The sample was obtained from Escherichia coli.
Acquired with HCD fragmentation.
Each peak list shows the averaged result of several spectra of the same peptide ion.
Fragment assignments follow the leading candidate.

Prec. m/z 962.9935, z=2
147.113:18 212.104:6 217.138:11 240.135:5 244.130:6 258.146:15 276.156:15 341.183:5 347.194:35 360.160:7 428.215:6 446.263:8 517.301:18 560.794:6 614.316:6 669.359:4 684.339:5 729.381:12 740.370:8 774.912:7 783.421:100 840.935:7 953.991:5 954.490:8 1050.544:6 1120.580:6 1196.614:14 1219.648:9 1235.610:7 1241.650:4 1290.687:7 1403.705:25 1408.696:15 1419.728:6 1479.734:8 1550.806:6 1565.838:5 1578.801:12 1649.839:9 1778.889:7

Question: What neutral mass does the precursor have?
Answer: Using (m/z − 1.00728) × 2, the mass is 1923.972 Da.

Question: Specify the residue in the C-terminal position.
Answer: Lysine [K].

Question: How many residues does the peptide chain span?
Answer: The peptide has 17 residues.

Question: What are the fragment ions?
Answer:
147.11	y1+
212.10	int(PN)
217.14	a2+
258.15	y2-H2O+
276.16	y2+
347.19	y3+
360.16	b3+
446.26	y4+
517.30	y5+
614.32	y6-H2O+
669.36	y12-NH3++
684.34	b6+
729.38	y7+
740.37	b13++
774.91	y14-NH3++
783.42	y14++
840.94	y15++
953.99	precursor-H2O++
954.49	precursor-NH3++
1050.54	b9-NH3+
1196.61	b10+
1241.65	y11+
1408.70	b12+
1479.73	b13+
1550.81	a14+
1565.84	y14+
1578.80	b14+
1649.84	b15+
1778.89	b16+

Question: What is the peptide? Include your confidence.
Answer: MLDPNLLRNEPDAVAEK
Chance of being right: 99%
Lower-ranked matches: none

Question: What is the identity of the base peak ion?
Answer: m/z 783.421: y14++, the last 14 residues (PNLLRNEPDAVAEK), charge 2+.

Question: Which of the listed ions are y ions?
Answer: y1, y2, y3, y4, y5, y7, y11, y14 and y15.